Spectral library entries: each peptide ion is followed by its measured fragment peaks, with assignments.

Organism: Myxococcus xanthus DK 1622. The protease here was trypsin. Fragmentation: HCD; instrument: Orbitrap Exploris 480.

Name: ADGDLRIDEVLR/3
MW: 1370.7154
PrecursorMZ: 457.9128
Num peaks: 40
260.139 5
272.173 4
280.141 5
288.204 4 y2
290.133 4
333.192 7
343.211 5
368.700 5
377.703 11
387.273 6 y3
450.766 6 y7++
451.887 6
468.740 4
471.767 10
477.744 7
478.244 7
498.303 5 y4-H2O
507.309 100 y8++
516.306 14
518.274 4
527.277 11
542.801 11
564.823 8 y9++
592.337 12
592.799 13
593.333 98 y10++
617.340 16
629.327 12
631.339 6 y5
641.842 22 y11-H2O++
649.849 8
650.847 86 y11++
691.373 6
692.375 7
730.407 10
744.427 6 y6
754.405 6
804.465 5
805.460 7
954.475 5
Conf.: secure, 99%

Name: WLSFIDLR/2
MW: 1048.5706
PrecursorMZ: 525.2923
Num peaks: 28
255.150 28
269.998 4
272.176 47 a2
276.135 9
283.147 6
288.202 41 y2
300.170 10 b2
392.685 4
403.232 7 y3
458.692 4
472.905 4
487.200 4
507.777 5
516.311 11 y4
516.778 7 precursor-NH3++
631.299 4
639.794 6
641.808 4
663.385 15 y5
680.336 9
702.399 11
730.861 5
731.350 4
750.413 100 y6
773.429 5
830.450 32
863.493 24 y7
918.482 5
Conf.: secure, 99%

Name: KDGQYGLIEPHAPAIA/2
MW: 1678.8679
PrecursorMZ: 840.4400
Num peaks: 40
282.181 36 int PAI
306.156 12 int PHA
325.223 9
353.219 11 y4-H2O
371.229 100 y4
442.267 22 y5
587.333 10 int PHAPAI
592.273 9 b5
605.815 8
619.812 42 b11++
641.334 13
655.331 45 b12++
676.378 51 y7
704.362 10
718.388 9
739.376 61 b14++
750.408 8
762.377 17 b7
781.924 21
787.396 9
795.918 37 b15++
796.419 54 b15++ iso1
805.419 16 y8
831.432 23 precursor-H2O++
875.466 23 b8
876.459 10
918.505 9 y9
921.487 11
922.001 9
971.533 9
1004.505 55 b9
1015.521 9
1027.546 13
1056.568 8
1088.609 16 y11
1238.621 24 b11
1251.669 11 y12
1281.645 15
1309.654 95 b12
1413.745 9
Conf.: secure, 99%

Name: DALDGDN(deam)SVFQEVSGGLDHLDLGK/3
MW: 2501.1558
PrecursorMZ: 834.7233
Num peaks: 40
282.145 12 b3-H2O
300.155 36 b3
317.220 34 y3
432.246 17 y4
439.255 13
512.775 14 y10++
556.289 12 y11++
670.330 12
682.391 16 y6
691.856 15
692.353 18
700.321 12
761.723 26
797.409 12 y7
807.917 22 y15++
808.417 27 y15++ iso1
816.434 31
857.445 17 y16++
857.947 22 y16++ iso1
900.969 37 y17++
958.480 55 y18++
1015.992 19 y19++
1024.548 30 y10
1035.588 25
1044.508 61 y20++
1059.484 16
1091.549 28
1093.022 16 y21-H2O++
1093.519 28 y21-NH3++
1102.021 100 y21++
1111.574 59 y11
1158.537 13 y22++
1159.056 13
1172.555 17
1210.646 30 y12
1339.677 25 y13
1382.721 18
1450.723 13 y14-NH3
1614.814 16 y15
2561.104 12
Conf.: secure, 99%

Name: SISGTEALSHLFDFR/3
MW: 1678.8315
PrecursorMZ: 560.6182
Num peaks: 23
288.135 25
288.203 12
299.104 17
306.144 11
316.129 100
316.168 12
322.188 62 y2
332.198 23
361.198 8
429.213 22
474.255 8
542.287 10
543.043 9
696.856 13 y12++
697.362 18 y5
731.357 11 y13-H2O++
740.363 79 y13++
777.481 10
805.396 11
834.415 10 y6
921.465 26 y7
1034.558 11 y8
1158.547 11
Conf.: secure, 99%